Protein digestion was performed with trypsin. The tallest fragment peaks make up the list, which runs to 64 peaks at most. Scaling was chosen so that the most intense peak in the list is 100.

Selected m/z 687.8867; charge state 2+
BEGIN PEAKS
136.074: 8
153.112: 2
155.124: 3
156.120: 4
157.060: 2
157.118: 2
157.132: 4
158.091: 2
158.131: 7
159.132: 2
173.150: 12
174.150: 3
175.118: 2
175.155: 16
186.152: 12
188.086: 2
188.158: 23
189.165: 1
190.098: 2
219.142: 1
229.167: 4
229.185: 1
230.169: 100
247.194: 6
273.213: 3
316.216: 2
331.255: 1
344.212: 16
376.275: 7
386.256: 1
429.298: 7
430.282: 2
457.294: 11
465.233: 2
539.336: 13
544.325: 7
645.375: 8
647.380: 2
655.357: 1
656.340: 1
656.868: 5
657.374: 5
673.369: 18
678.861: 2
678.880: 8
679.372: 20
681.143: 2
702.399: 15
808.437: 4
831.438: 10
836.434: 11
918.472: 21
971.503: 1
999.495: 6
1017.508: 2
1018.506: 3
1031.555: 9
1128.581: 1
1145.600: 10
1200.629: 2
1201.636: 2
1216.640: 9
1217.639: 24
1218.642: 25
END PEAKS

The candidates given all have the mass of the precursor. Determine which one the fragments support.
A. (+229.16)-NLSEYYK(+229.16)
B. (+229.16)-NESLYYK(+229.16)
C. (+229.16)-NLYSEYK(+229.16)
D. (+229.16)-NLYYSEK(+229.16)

Option A: (+229.16)-NLSEYYK(+229.16). Totals of matched b and y ions: 12 for A, 8 for B, 8 for C and 6 for D.

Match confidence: high
Identified fragments: 136.07 (Imm-Y), 230.17 (intact tag), 316.22 (a1), 344.21 (b1), 376.28 (y1), 429.30 (a2), 457.29 (b2), 539.34 (y2), 544.33 (b3), 645.38 (a4), 655.36 (b4-H2O), 656.34 (b4-NH3), 673.37 (b4), 678.88 (p-H2O 2+), 679.37 (p-NH3 2+), 702.40 (y3), 808.44 (a5), 831.44 (y4), 836.43 (b5), 918.47 (y5), 971.50 (a6), 999.50 (b6), 1031.56 (y6)